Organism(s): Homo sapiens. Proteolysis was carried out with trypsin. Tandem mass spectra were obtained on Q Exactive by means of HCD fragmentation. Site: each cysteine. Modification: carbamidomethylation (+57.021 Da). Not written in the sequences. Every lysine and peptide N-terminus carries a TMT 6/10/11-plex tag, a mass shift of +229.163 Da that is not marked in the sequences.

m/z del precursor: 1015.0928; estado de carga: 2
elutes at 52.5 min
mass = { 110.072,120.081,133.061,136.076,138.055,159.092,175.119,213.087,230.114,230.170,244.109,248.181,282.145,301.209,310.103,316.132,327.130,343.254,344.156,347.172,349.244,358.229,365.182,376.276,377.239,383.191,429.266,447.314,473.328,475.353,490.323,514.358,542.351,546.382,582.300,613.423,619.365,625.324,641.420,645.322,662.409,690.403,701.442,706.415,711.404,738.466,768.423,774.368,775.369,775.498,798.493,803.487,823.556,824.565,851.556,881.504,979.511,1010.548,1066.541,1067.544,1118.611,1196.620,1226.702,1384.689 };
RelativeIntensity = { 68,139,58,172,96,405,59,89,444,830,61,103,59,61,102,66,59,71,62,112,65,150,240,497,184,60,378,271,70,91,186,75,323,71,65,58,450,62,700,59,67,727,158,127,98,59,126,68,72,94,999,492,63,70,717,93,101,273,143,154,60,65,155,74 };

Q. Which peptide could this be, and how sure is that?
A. FLEAIPMSIPPEVK
Confidence: confident

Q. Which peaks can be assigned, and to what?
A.
y1: 376.28
y4: 701.44
y5: 798.49
y9: 1226.70
b1: 377.24
b2: 490.32
b3: 619.37
b4: 690.40
b5: 803.49
b8: 1118.61
a1: 349.24
a4: 662.41
internal PMS: 316.13
imm. F: 120.08
intact tag: 230.17

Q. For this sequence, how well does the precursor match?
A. -1.2 ppm, based on a calculated m/z of 1015.0940.

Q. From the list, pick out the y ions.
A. y1, y4, y5 and y9.